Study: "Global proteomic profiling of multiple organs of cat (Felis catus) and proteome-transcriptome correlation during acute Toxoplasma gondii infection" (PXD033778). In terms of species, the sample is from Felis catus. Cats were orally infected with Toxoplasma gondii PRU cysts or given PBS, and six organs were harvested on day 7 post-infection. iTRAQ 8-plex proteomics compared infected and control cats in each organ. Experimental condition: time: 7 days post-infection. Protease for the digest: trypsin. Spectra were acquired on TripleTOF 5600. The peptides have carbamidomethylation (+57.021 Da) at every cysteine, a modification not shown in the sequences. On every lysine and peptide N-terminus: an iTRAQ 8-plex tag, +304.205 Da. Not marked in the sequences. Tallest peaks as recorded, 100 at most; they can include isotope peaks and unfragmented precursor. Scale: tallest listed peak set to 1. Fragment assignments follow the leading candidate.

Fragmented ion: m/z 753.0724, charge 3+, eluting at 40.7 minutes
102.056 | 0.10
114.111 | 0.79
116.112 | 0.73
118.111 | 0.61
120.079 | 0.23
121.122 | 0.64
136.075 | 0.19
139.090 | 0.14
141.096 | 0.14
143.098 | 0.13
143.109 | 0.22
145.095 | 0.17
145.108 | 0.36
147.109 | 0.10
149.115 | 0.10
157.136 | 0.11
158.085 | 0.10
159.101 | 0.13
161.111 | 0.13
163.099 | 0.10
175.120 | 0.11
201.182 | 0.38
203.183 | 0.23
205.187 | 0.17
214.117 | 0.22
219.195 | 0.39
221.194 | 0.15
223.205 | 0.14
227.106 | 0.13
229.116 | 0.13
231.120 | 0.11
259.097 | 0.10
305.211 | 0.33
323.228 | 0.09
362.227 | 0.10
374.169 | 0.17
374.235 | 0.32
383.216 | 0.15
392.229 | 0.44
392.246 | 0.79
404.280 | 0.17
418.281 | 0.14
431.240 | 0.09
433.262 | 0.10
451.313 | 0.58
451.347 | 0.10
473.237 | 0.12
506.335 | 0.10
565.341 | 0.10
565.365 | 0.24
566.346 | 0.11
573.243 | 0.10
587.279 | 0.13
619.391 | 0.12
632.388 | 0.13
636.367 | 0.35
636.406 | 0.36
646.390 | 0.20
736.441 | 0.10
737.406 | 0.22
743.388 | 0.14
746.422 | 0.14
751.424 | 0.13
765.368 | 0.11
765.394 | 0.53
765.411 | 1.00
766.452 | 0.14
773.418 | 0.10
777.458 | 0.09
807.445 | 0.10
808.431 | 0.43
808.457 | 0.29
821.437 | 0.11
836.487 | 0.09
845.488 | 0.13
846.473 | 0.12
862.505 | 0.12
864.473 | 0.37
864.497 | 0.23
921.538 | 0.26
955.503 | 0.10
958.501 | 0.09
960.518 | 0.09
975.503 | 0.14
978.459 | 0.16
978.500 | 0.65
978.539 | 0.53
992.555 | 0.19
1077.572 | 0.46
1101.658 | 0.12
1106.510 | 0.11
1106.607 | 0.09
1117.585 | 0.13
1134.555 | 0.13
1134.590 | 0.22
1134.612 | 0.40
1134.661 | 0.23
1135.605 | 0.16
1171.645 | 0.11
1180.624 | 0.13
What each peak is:
451.31,y1
565.37,y2
636.41,y3
751.42,y4
808.46,y5
921.54,y6
992.56,y7
1180.62,y9
392.25,b1
636.37,b3
765.41,b4
864.47,b5
978.54,b6
1077.57,b7
1134.61,b8
846.47,b5-H2O
960.52,b6-H2O
1117.59,b8-NH3
836.49,a5
374.17,internal PFE
473.24,internal PFEV
102.06,E immonium
305.21,cleaved tag
114.11,reporter
116.11,reporter
118.11,reporter
121.12,reporter
Ranking:
1. SPFEVNVGMALGDANK (99%)
Elemental formula: C85[13C]14H161N25[15N]2O30S
Calculated mass: 2256.2034 Da
Cleavages seen: 14 of 15
Protein: Calponin-homology (CH) domain-containing protein (FLNC, A0ABI7X0H7)
Taxon: Felis catus
Precursor neutral mass: 2256.195 Da
Order not fixed by the main ion series: P2-F3